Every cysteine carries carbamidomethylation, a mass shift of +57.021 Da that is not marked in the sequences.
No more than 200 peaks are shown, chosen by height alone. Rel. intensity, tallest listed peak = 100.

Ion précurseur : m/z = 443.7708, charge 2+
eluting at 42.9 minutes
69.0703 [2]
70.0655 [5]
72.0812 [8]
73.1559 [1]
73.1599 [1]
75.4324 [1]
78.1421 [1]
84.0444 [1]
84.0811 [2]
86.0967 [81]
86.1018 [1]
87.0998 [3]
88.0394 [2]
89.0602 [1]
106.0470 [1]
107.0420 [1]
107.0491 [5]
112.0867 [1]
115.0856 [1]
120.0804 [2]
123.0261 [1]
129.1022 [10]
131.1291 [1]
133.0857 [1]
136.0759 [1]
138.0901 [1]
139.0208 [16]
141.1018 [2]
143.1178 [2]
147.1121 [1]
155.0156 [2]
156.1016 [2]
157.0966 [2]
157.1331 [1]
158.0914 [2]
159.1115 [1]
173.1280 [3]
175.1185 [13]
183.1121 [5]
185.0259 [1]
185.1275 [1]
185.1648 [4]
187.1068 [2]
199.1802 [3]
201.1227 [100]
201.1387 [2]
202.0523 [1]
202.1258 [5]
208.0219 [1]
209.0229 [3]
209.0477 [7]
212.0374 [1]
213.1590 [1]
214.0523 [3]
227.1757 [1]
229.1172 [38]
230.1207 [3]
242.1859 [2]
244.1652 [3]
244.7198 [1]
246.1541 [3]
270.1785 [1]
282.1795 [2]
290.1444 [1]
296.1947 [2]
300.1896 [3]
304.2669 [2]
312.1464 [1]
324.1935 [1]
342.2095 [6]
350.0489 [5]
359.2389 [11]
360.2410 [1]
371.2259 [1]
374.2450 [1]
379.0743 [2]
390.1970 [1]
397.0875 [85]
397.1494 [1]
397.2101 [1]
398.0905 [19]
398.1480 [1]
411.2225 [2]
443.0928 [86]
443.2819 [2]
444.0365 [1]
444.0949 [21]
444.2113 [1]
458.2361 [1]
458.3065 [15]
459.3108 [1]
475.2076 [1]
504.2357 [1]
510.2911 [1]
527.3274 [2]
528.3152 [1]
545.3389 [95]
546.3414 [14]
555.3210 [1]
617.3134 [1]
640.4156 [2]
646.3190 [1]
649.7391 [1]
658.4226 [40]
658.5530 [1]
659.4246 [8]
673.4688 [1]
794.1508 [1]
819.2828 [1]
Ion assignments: y1 +R = 175.1185 | y2 +A = 246.1541 | y3 +L = 359.2389 | y4 +V = 458.3065 | y5 +S = 545.3389 | y6 +I = 658.4226 | b2 +DL = 229.1172 | y1-NH3 = 158.0914 | y3-NH3 = 342.2095 | y5-H2O = 527.3274 | y5-NH3 = 528.3152 | y6-H2O = 640.4156 | b3-H2O = 324.1935 | b4-H2O = 411.2225 | b5-H2O = 510.2911 | a1 = 88.0394 | a2 = 201.1227 | LA-CO internal = 157.1331 | SV-CO internal = 159.1115 | LA internal = 185.1275 | VL-CO internal = 185.1648 | SV internal = 187.1068 | LI-CO internal = 199.1802 | VL internal = 213.1590 | LI internal = 227.1757 | ISV-H2O internal = 282.1795 | ISV internal = 300.1896 | SVLA internal = 371.2259 | immonium V = 72.0812 | immonium L/I = 86.0967 | immonium R-NH3 = 112.0867 | immonium L/I iso1 = 87.0998 | a2 iso1 = 202.1258 | b2 iso1 = 230.1207 | y3 iso1 = 360.2410 | y4 iso1 = 459.3108 | y5 iso1 = 546.3414 | y6 iso1 = 659.4246
Rank 1: DLISVLAR, probability 99%
Mods: none; Elemental formula: C39H71N11O12; Calculated mass: 885.5284 Da; Precursor mass error: -1.5 ppm; Explained intensity: 58%; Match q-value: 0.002; Residues whose order the peaks leave open: D1-L2

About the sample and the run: Taxon: Toxoplasma gondii GT1. Tachyzoite lysates immunoprecipitated with anti-HA (Protein A beads); inputs urea/trypsin digested, IPs digested with iST kit (Trypsin/LysC); nanoLC C18 90 min gradient on Q Exactive HF, DDA top20 HCD. Proteins were subjected to digestion with trypsin.